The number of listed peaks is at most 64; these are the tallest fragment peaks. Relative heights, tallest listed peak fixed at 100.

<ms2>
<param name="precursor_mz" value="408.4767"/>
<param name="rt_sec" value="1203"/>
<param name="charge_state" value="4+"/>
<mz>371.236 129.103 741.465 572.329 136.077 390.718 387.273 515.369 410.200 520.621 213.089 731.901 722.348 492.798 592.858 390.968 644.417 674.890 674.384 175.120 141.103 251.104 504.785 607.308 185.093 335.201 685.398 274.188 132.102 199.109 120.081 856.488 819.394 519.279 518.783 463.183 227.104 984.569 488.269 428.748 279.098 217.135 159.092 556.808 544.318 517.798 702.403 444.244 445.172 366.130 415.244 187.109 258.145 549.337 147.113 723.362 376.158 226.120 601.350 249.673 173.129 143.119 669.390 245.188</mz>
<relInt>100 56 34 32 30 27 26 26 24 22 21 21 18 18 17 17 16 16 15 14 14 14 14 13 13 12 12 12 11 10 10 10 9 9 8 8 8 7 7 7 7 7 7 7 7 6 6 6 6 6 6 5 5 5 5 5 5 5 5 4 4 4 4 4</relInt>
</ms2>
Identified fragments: 371.24 [y6++]; 741.47 [y6]; 136.08 [immonium Y]; 390.72 [y13++++]; 387.27 [y3]; 515.37 [y4]; 520.62 [y13+++]; 213.09 [int(PD)]; 731.90 [y12++]; 492.80 [y8++]; 592.86 [y10++]; 390.97 [y13++++ isotope]; 644.42 [y5]; 674.89 [y11++ isotope]; 674.38 [y11++]; 175.12 [y1]; 141.10 [a2]; 251.10 [int(YS)]; 185.09 [int(PD-CO)]; 274.19 [y2]; 199.11 [int(PE-CO)]; 856.49 [y7]; 463.18 [int(PDYS)]; 227.10 [int(PE)]; 488.27 [y12+++]; 428.75 [y7++]; 279.10 [int(DY)]; 444.24 [int(SIKD)]; 366.13 [int(DYS)]; 258.15 [int(EK)]; 549.34 [y9++]; 249.67 [y4-NH3++]
Suggested sequence: APDYSIKDPEKLVR
Confidence in the match: 0.99
Calculated monoisotopic mass: 1629.8726 Da
Backbone bonds with an ion: 13 of 13
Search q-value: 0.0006
From protein: Carbon monoxide dehydrogenase (SAMN02745219_00981, A0A1M6DNC7)
Position in protein: 133-146
Order not shown by the fragments: none

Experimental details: The sample was obtained from Desulfofundulus sp. TPOSR. Sample details: strain: TPOSR (DSM 110707); genome: GCF_011393055.1; material: cells; treatment: methanol (20 mM) as electron donor; time: mid-exponential phase. The digest was prepared with trypsin. Spectra were recorded on Orbitrap Exploris 480 using HCD fragmentation.